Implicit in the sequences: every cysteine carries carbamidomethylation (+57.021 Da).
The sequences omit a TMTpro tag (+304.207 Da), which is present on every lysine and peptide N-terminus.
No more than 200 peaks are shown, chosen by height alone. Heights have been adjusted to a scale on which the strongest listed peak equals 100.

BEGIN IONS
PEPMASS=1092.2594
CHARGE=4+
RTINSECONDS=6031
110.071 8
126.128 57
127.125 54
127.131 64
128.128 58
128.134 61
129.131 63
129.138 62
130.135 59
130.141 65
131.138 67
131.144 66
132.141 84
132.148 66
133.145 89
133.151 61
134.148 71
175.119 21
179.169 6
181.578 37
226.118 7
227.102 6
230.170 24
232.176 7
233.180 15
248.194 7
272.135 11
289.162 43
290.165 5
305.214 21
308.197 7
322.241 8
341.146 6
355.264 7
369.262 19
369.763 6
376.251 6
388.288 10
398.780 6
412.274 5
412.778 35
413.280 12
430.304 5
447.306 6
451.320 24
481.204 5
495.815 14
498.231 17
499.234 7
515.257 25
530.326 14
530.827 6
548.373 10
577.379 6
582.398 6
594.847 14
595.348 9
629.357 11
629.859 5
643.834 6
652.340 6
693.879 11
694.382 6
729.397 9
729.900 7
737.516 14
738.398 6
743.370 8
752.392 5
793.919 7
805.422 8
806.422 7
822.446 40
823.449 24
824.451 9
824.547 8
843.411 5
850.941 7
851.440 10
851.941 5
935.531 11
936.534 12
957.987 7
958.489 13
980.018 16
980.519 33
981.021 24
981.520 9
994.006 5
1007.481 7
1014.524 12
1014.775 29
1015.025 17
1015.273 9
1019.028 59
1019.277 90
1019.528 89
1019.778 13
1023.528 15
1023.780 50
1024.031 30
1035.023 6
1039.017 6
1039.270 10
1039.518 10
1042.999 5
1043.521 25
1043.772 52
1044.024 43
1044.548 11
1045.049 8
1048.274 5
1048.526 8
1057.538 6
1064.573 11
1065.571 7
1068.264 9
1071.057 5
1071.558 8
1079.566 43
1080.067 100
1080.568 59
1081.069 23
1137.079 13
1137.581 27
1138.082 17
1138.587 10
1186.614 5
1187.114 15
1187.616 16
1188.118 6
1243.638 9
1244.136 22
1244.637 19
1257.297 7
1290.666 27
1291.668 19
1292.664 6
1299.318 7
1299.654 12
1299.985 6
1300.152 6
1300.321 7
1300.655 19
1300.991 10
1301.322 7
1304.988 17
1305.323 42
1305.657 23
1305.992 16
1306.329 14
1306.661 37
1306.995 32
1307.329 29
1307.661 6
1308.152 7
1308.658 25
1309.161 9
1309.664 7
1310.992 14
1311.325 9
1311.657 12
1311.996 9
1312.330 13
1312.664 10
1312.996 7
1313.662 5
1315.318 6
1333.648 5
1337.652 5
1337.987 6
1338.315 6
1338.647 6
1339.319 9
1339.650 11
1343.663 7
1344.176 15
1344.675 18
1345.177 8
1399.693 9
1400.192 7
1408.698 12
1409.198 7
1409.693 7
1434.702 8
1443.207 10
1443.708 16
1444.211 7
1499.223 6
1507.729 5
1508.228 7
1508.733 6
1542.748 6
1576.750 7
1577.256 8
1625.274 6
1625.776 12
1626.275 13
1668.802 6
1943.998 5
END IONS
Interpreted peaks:
175.12,y1
289.16,y2
515.26,y4
822.45,y7
935.53,y8
1064.57,y9
1290.67,y11
980.02,y17^2+
1079.57,y19^2+
1137.08,y20^2+
1186.61,y21^2+
1243.64,y22^2+
1343.66,y24^2+
737.52,b1
369.26,b1^2+
824.55,b2
412.78,b2^2+
272.14,y2-NH3
498.23,y4-NH3
805.42,y7-NH3
1071.06,y19-NH3^2+
1399.69,y25-NH3^2+
495.82,b4-H3PO4^2+
643.83,b6-H3PO4^2+
308.20,internal IPP
341.15,internal PEN
305.21,intact tag
126.13,reporter ion
127.13,reporter ion
127.13,reporter ion
128.13,reporter ion
128.13,reporter ion
129.13,reporter ion
129.14,reporter ion
130.14,reporter ion
130.14,reporter ion
131.14,reporter ion
131.14,reporter ion
132.14,reporter ion
132.15,reporter ion
133.15,reporter ion
133.15,reporter ion
134.15,reporter ion
290.17,y2 isotope
369.76,b1^2+ isotope
413.28,b2^2+ isotope
499.23,y4-NH3 isotope
806.42,y7-NH3 isotope
823.45,y7 isotope
824.45,y7 2nd isotope
936.53,y8 isotope
980.52,y17^2+ isotope
981.02,y17^2+ 2nd isotope
981.52,y17^2+ 3rd isotope
1065.57,y9 isotope
1071.56,y19-NH3^2+ isotope
1080.07,y19^2+ isotope
1080.57,y19^2+ 2nd isotope
1081.07,y19^2+ 3rd isotope
1137.58,y20^2+ isotope
1138.08,y20^2+ 2nd isotope
1138.59,y20^2+ 3rd isotope
1244.14,y22^2+ isotope
1244.64,y22^2+ 2nd isotope
1291.67,y11 isotope
1292.66,y11 2nd isotope
1344.18,y24^2+ isotope
1344.68,y24^2+ 2nd isotope
1345.18,y24^2+ 3rd isotope
1400.19,y25-NH3^2+ isotope
Matches: {"KSPS(ph)S(ph)ES(ph)EAENVDAQPQSTVRPEEIPPIPENR": "95%"}
Mods: phosphorylation on S4, phosphorylation on S5 and phosphorylation on S7 | Chemical formula: C163[13C]14H290N45[15N]4O72P3 | Error: -0.4 ppm | Backbone bonds with an ion: 15 of 31

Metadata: This sample is of Mus musculus origin. The sample: material: bone marrow-derived macrophages. The digesting enzyme was trypsin. Instrument = Orbitrap Eclipse; fragmentation = HCD.